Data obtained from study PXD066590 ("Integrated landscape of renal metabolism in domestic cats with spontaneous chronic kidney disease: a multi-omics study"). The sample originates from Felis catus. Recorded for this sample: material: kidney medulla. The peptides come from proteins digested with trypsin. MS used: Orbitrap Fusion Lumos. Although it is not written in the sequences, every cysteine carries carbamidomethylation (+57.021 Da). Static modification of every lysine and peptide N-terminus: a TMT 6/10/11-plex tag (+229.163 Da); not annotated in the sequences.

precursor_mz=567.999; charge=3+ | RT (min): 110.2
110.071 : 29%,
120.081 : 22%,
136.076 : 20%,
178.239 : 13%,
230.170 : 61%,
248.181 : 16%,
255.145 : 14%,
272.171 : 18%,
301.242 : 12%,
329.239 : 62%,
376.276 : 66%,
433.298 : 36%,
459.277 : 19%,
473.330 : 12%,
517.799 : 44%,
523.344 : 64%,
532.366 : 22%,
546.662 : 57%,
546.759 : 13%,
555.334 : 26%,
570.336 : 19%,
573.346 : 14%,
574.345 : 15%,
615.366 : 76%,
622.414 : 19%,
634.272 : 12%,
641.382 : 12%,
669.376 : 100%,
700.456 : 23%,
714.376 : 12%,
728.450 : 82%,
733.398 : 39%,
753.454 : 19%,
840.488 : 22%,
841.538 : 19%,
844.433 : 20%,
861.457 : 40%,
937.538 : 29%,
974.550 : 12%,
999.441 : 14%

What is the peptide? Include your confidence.
TQVGLIQYANIPR
Probability: 99%

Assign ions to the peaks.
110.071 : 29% ?,
120.081 : 22% ?,
136.076 : 20% imm. Y,
178.239 : 13% ?,
230.170 : 61% tag ion,
248.181 : 16% ?,
255.145 : 14% y(2)-NH3,
272.171 : 18% y(2),
301.242 : 12% ?,
329.239 : 62% ?,
376.276 : 66% ?,
433.298 : 36% ?,
459.277 : 19% b(2),
473.330 : 12% ?,
517.799 : 44% ?,
523.344 : 64% ?,
532.366 : 22% ?,
546.662 : 57% ?,
546.759 : 13% ?,
555.334 : 26% ?,
570.336 : 19% y(5),
573.346 : 14% ?,
574.345 : 15% ?,
615.366 : 76% b(4),
622.414 : 19% ?,
634.272 : 12% ?,
641.382 : 12% ?,
669.376 : 100% ?,
700.456 : 23% a(5),
714.376 : 12% ?,
728.450 : 82% b(5),
733.398 : 39% y(6),
753.454 : 19% ?,
840.488 : 22% ?,
841.538 : 19% b(6),
844.433 : 20% y(7)-NH3,
861.457 : 40% y(7),
937.538 : 29% ?,
974.550 : 12% y(8),
999.441 : 14% ?

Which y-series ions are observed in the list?
y2, y5, y6, y7 and y8.

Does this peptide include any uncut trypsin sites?
Count: 0.